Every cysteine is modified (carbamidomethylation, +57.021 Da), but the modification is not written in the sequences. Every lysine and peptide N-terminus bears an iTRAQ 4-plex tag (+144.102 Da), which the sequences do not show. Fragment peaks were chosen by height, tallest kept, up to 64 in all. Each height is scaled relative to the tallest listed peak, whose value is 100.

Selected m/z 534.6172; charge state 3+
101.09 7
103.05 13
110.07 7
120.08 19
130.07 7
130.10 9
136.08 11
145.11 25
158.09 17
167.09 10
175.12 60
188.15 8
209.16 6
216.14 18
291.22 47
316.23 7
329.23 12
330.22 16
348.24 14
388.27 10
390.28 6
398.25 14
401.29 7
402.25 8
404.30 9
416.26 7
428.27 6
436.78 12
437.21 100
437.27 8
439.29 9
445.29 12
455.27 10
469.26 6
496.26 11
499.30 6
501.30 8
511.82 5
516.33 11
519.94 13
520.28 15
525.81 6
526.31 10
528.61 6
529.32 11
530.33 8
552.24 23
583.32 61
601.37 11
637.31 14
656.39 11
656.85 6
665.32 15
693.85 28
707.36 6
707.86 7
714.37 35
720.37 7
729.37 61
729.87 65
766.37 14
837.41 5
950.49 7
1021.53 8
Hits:
  AISTRYTLDFDR, secure
Calculated mass: 1600.8331 Da; Explained intensity: 52%; Bond coverage: 9 of 11; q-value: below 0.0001; Protein: Aggrecan core protein (ACAN, P16112); Precursor neutral mass: 1600.830 Da
What each peak is: F immonium = 120.08 | Y immonium = 136.08 | intact tag = 145.11 | y1-NH3+ = 158.09 | y1+ = 175.12 | a1+ = 188.15 | b1+ = 216.14 | b2+ = 329.23 | a3+ = 388.27 | b3-H2O+ = 398.25 | b3+ = 416.26 | y3+ = 437.21 | b7++ = 469.26 | b4-H2O+ = 499.30 | b8++ = 525.81 | precursor-H2O+++ = 528.61 | y4+ = 552.24 | b9++ = 583.32 | y10++ = 637.31 | b5-NH3+ = 656.39 | b10++ = 656.85 | y5+ = 665.32 | y11++ = 693.85 | b11++ = 714.37 | y6+ = 766.37

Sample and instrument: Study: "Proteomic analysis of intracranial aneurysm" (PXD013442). Source species: Homo sapiens. Sample details: material: brain vessel tissue; groups in itraq mix: control and three intracranial aneurysm subgroups (pooled). Digestion enzyme: trypsin. Fragmentation: HCD; instrument: LTQ Orbitrap.